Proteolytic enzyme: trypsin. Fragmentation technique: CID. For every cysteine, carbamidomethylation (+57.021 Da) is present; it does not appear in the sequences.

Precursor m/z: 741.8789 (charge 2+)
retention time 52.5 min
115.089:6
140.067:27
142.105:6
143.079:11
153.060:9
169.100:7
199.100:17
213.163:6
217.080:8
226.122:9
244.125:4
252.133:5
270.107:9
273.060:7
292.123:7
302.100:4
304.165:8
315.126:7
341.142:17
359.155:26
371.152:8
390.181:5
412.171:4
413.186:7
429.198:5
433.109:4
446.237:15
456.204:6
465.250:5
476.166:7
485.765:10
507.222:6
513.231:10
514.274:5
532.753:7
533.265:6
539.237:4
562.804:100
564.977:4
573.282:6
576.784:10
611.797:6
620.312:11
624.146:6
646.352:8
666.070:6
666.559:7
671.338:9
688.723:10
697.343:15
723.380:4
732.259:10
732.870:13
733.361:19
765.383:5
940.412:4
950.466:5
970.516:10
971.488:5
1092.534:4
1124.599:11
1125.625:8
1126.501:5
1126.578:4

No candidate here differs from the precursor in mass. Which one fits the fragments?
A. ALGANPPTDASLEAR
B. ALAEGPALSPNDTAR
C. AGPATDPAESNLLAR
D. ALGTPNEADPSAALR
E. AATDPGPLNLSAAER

AATDPGPLNLSAAER, option E. Compare the matched b and y ions: 1 for A, 0 for B, 4 for C, 0 for D and 16 for E.

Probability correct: 99%
Fragment matches:
| m/z | ion |
|---|---|
| 143.08 | b2 |
| 217.08 | internal-TD |
| 226.12 | b3-H2O |
| 244.13 | b3 |
| 252.13 | internal-PGP |
| 270.11 | internal-DPG |
| 304.17 | y2 |
| 341.14 | b4-H2O |
| 359.16 | b4 |
| 371.15 | internal-TDPG |
| 446.24 | y4 |
| 456.20 | b5 |
| 485.77 | y9++ |
| 513.23 | b6 |
| 514.27 | y10++ |
| 533.27 | y5 |
| 562.80 | y11++ |
| 611.80 | y12-NH3++ |
| 620.31 | y12++ |
| 646.35 | y6 |
| 697.34 | y14-H2O++ |
| 723.38 | b8 |
| 732.87 | precursor-H2O++ |
| 733.36 | precursor-NH3++ |
| 970.52 | y9 |
| 1124.60 | y11 |